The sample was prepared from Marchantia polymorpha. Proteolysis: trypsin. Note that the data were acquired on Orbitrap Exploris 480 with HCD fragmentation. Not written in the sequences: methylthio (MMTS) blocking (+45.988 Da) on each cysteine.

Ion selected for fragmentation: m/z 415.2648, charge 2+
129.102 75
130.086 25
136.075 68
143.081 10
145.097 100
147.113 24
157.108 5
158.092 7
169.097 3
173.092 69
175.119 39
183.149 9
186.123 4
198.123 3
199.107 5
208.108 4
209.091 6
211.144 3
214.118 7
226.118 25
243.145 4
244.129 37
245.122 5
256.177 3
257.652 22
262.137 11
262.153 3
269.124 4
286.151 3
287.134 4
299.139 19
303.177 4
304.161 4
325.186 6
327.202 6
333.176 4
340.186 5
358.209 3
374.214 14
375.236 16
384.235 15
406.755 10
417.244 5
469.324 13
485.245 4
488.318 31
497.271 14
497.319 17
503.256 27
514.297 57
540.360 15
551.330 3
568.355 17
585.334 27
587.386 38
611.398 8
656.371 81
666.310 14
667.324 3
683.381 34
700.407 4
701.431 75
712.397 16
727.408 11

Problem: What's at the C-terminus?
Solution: Arginine (R).

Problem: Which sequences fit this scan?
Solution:
* KNVLISR	0.99

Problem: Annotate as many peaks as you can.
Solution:
y6 701.43
y1 175.12
y5 587.39
y4 488.32
b2-NH3 226.12
y3 375.24
precursor-NH3++ 406.76
y1-NH3 158.09
b3-NH3 325.19
NVL internal 327.20
y2-NH3 245.12
y1-H2O 157.11
b2 243.15
y3-NH3 358.21
y2 262.15
Apparently also in the isolation window: TAAAPIER (2+), giving b2 173.09, b3 244.13, y2 304.16, y3 417.24, y4 514.30, y5 585.33, y6 656.37, y7 727.41